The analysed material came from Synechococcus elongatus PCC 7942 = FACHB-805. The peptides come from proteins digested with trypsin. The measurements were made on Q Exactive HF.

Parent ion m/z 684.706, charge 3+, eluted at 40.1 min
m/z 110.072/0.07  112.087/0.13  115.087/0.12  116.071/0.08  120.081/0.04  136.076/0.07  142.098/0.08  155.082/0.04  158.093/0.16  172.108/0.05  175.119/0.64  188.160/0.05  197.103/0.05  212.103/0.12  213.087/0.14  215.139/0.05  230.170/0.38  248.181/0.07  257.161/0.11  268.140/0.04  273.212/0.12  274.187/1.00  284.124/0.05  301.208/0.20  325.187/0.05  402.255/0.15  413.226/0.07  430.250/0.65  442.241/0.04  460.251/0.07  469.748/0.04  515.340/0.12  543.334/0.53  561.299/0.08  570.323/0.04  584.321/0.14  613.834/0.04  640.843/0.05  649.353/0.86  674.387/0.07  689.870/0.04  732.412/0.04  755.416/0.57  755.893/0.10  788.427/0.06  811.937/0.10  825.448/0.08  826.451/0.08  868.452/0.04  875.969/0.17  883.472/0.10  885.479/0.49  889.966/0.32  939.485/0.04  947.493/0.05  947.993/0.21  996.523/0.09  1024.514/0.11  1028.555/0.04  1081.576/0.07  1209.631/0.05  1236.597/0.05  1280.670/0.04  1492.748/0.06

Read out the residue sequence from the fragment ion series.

Given a precursor m/z of 684.706 and a charge of 3+, the neutral mass equals 2051.096 Da.

y ladder, read from the C-terminal end, beginning with water plus a proton (19.018):
y1 175.119: +156.101 = R
y2 274.187: +99.068 = V
y? 460.251: +186.064 = tentatively W, or A + D, or E + G, order unknown
y? 561.299: +101.048 = T
y? 674.387: +113.088 = L/I
y? 788.427: +114.040 = N
y? 885.479: +97.052 = P
What remains between the final y ion and the whole peptide (MH+)? 1166.62 = residues not identified by this step

In the b series, reading runs from the N-terminus and begins at a proton (1.007):
b1 301.208: +300.201 = A with the terminal +229.16
b2 430.250: +129.042 = E
b3 543.334: +113.084 = L/I
b5 755.416: +212.082 = tentatively D + P, order unknown
b6 826.451: +71.035 = A
b7 883.472: +57.021 = G

Given the precursor mass, the b ion at 883.472 and the y ion at 885.479 break bonds that are 284.16 apart: tentatively Q + R, order unknown

Putting the steps together: [TMT6plex]-AEL<212.082>AG<284.16>PNLT<186.064>VR. This is not a full sequence. Leu and Ile weigh the same, so both are written L.

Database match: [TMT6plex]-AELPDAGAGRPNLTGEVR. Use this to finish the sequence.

PD weighs 212.080, for the gap of 212.082.
AGR weighs 284.160, for the gap of 284.16.
GE weighs 186.064, for the gap of 186.064.
Calculated mass 2051.096 Da; observed 2051.096 Da.

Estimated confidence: 0.99
Annotation: 112.087 (imm. R-17) | 158.093 (y1-17) | 175.119 (y1) | 212.103 (internal-PN) | 213.087 (internal-PD) | 215.139 (internal-LT) | 230.170 (tag ion) | 257.161 (y2-17) | 273.212 (a1) | 274.187 (y2) | 284.124 (internal-PDA) | 301.208 (b1) | 325.187 (internal-PNL) | 402.255 (a2) | 430.250 (b2) | 442.241 (y4-18) | 460.251 (y4) | 515.340 (a3) | 543.334 (b3) | 561.299 (y5) | 584.321 (b10^2+) | 613.834 (y12^2+) | 640.843 (y13-17^2+) | 649.353 (y13^2+) | 674.387 (y6) | 689.870 (b12^2+) | 755.416 (b5) | 788.427 (y7) | 811.937 (y16^2+) | 825.448 (b15^2+) | 826.451 (b6) | 868.452 (y8-17) | 883.472 (b7) | 885.479 (y8) | 889.966 (b16^2+) | 1081.576 (y10-17) | 1209.631 (y12-17) | 1280.670 (y13-17) | 1492.748 (y15-17)